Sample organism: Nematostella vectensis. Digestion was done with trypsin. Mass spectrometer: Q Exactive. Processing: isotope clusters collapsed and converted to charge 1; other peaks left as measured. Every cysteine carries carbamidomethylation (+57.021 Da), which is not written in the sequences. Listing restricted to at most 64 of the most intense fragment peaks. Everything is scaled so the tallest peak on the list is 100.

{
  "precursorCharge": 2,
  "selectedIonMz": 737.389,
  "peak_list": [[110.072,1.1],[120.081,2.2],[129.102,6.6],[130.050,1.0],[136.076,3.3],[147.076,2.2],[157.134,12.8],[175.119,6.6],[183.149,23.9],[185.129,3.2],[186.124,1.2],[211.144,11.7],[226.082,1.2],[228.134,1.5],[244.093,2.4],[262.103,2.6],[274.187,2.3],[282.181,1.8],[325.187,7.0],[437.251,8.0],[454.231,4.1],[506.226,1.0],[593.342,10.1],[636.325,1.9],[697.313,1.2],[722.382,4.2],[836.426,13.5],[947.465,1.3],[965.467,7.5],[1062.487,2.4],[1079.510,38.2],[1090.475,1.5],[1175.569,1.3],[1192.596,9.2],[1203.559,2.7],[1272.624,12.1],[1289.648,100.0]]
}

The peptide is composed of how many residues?
A total of 13 residues.

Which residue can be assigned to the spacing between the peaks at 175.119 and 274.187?
A gap of 99.068 fits valine (V), residue mass 99.068.

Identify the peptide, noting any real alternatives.
AIPLNENEGVYVR
Chance of being right: 0.99
Alternatives: none close

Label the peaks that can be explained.
136.076 (immonium Y); 157.134 (a(2)); 175.119 (y(1)); 183.149 (internal IP-CO); 185.129 (b(2)); 211.144 (internal IP); 226.082 (internal NE-H2O); 228.134 (internal LN); 244.093 (internal NE); 274.187 (y(2)); 282.181 (b(3)); 325.187 (internal PLN); 437.251 (y(3)); 454.231 (internal PLNE); 593.342 (y(5)); 636.325 (y(11)-H2O 2+); 697.313 (internal PLNENE); 722.382 (y(6)); 836.426 (y(7)); 947.465 (y(8)-H2O); 965.467 (y(8)); 1062.487 (y(9)-NH3); 1079.510 (y(9)); 1175.569 (y(10)-NH3); 1192.596 (y(10)); 1272.624 (y(11)-NH3); 1289.648 (y(11))